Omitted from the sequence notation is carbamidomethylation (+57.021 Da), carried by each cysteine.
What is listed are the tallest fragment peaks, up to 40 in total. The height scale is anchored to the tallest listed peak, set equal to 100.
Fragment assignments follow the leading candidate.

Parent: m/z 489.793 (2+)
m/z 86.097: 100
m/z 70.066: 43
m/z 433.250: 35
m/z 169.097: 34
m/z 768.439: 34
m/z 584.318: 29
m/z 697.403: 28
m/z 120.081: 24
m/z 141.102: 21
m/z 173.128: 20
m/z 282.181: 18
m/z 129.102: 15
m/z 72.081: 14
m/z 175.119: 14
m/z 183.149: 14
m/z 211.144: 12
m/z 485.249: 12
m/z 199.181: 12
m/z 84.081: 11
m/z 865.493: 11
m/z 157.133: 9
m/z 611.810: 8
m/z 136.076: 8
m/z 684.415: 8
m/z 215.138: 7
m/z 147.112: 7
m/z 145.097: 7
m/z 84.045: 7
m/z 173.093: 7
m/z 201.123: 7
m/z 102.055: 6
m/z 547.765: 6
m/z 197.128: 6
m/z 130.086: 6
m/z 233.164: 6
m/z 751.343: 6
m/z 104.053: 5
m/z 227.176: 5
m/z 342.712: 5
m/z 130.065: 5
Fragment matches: 175.12 [y1]; 485.25 [y3]; 584.32 [y4]; 697.40 [y5]; 768.44 [y6]; 865.49 [y7]; 433.25 [y7 2+]; 211.14 [b2]; 282.18 [b3]; 183.15 [a2]; 141.10 [internal-PA-CO]; 169.10 [internal-PA]; 70.07 [immonium P]; 72.08 [immonium V]; 86.10 [immonium L/I]; 120.08 [immonium F]; 136.08 [immonium Y]
Possible peptides:
- LPAIVYFR - 99%
Chemical formula: C49H75N11O10
Theoretical neutral mass: 977.5698 Da
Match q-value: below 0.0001
Protein match: Thioredoxin domain-containing protein (100118209, A0A7M7H2L4)
Location: 1693-1700
Species: Nasonia vitripennis
Neutral mass: 977.571 Da
Residues whose order the peaks leave open: Y6-F7

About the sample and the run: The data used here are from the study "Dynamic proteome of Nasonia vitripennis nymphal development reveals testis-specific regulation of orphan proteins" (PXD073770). The sample under study is from Nasonia vitripennis. Proteolysis: trypsin. Mass spectrometer: Q Exactive HF.